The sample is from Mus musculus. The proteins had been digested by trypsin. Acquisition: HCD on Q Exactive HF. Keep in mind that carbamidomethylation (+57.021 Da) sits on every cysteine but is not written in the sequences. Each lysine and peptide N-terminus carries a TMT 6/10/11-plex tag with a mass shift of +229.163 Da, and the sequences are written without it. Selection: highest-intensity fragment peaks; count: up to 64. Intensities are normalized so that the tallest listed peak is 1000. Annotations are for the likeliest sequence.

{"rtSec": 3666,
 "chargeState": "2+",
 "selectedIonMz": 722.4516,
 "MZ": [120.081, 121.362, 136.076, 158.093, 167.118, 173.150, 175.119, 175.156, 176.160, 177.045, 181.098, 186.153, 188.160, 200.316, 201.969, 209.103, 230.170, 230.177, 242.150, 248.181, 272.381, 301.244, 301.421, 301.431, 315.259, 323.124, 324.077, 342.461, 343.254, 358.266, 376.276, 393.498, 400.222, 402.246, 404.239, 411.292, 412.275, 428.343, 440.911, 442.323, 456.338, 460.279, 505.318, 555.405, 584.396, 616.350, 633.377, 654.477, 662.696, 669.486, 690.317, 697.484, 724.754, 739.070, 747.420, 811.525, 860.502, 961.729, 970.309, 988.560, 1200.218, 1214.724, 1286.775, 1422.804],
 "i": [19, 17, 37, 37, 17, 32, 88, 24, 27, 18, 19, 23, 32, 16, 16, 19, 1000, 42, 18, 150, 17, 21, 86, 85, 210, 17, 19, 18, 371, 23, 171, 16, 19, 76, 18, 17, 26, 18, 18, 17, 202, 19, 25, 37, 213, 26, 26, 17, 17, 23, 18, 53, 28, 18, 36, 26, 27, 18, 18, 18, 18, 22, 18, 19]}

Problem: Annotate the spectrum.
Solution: [(376.276, "y1"), (505.318, "y2"), (633.377, "y3"), (747.420, "y4"), (860.502, "y5"), (988.560, "y6"), (343.254, "b1"), (456.338, "b2"), (584.396, "b3"), (697.484, "b4"), (811.525, "b5"), (358.266, "y1-H2O"), (616.350, "y3-NH3"), (315.259, "a1"), (428.343, "a2"), (669.486, "a4"), (230.170, "intact tag")]

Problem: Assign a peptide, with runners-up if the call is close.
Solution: LIQLNQEK
Assignment confidence: 99%